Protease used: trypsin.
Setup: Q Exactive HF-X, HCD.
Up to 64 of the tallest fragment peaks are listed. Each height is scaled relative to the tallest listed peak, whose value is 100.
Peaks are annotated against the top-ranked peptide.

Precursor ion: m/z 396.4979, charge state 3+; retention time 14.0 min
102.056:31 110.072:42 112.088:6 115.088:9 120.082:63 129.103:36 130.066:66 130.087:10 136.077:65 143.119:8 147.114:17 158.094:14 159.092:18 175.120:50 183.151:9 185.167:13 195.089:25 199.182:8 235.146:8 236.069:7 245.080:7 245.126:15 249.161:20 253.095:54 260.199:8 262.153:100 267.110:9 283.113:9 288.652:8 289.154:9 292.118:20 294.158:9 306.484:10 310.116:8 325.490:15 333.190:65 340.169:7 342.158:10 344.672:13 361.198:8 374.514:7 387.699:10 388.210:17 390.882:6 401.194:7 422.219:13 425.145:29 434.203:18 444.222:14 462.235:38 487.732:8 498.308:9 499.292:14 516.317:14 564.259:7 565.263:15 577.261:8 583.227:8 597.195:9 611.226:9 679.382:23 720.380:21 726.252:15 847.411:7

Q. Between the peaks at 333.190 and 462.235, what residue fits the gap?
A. The peaks are 129.045 apart, matching glutamate (E) with residue mass 129.043.

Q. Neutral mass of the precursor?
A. Result 1186.472 Da; calc: (m/z − 1.00728) × 3.

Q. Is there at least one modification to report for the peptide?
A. No reportable modification.

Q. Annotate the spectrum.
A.
mz,ion
175.120,y1
262.153,y2
333.190,y3
462.235,y4
577.261,y5
253.095,b2
310.116,b3
425.145,b4
611.226,b5
726.252,b6
158.094,y1-NH3
245.126,y2-NH3
444.222,y4-H2O
583.227,a5
102.056,imm. E
110.072,imm. H
112.088,imm. R-NH3
159.092,imm. W

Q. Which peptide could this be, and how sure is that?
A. DHGDWDEASR
Confidence: secure

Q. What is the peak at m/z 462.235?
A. That's y4 at m/z 462.235, in other words the last 4 residues (EASR), charge 1+.